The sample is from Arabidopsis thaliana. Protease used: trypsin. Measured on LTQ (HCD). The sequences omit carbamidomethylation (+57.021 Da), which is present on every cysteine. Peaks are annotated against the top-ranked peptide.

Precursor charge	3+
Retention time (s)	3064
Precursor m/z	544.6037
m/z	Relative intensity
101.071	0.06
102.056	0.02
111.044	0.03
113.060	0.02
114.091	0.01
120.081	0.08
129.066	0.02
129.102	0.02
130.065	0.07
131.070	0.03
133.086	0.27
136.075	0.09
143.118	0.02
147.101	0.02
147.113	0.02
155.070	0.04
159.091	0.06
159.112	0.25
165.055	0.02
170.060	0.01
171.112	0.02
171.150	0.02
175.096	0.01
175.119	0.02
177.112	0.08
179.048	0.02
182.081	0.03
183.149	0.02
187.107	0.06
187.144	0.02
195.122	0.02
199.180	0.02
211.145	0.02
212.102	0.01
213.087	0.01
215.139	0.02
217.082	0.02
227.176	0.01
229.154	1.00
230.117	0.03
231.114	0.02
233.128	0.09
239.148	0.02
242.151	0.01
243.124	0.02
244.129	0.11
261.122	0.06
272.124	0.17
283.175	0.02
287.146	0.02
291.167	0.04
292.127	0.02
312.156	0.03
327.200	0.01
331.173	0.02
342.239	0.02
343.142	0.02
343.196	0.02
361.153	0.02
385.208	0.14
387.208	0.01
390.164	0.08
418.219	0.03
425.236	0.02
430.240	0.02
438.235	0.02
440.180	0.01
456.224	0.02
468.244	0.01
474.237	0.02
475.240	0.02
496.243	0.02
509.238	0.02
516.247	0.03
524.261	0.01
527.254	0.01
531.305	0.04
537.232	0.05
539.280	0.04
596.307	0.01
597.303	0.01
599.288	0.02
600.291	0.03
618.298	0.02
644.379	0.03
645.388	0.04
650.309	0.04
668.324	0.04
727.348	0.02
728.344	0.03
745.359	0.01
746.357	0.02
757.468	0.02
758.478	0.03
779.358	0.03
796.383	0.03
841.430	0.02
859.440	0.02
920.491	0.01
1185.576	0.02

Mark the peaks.
- y1, 147.113
- y3, 291.167
- y4, 438.235
- y5, 539.280
- y6, 668.324
- y7, 796.383
- y10, 1185.576
- b2, 187.107
- y1-H2O, 129.102
- y6-H2O, 650.309
- y7-NH3, 779.358
- a2, 159.112
- Imm-Q, 101.071
- Imm-E, 102.056
- Imm-F, 120.081
- Imm-Y, 136.075

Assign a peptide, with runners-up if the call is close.
SVPYEFLQETFGSK
Confidence in the match: 99%

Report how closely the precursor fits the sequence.
Theoretical m/z 544.6032; mass error +0.8 ppm.